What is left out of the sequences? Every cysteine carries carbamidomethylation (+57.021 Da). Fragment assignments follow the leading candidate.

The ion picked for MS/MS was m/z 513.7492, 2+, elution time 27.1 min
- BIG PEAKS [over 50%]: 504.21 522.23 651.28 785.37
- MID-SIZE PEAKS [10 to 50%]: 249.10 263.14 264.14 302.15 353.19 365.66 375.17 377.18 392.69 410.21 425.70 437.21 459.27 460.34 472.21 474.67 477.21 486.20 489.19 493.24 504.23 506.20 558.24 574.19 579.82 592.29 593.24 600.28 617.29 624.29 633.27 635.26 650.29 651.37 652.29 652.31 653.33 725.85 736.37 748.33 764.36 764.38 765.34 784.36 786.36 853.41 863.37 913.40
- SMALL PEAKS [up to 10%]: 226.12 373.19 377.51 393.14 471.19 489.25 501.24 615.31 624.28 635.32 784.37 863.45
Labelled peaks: 263.14 (y(2)+), 410.21 (y(3)+), 653.33 (y(5)+), 784.37 (y(6)+), 392.69 (y(6)++), 913.40 (y(7)+), 489.19 (b(4)+), 617.29 (b(5)+), 764.36 (b(6)+), 635.32 (y(5)-H2O+), 471.19 (b(4)-H2O+), 600.28 (b(5)-NH3+)
Proposed peptides:
1) LEMDKFPF (firm, 98%)
Theoretical neutral mass: 1025.4892 Da
Precursor error: -5.2 ppm
Explained intensity: 17%
Bond coverage: 6 of 7
Neutral mass: 1025.484 Da
Specificity: one end was not made by the enzyme

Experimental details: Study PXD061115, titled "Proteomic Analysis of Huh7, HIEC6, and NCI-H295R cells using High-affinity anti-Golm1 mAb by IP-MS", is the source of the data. The sample was sourced from Homo sapiens. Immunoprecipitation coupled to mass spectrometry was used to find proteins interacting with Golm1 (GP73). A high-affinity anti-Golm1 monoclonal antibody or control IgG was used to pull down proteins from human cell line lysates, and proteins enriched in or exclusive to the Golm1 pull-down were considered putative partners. The peptides come from proteins digested with trypsin. Tandem mass spectra were obtained on Bruker Daltonics timsTOF series.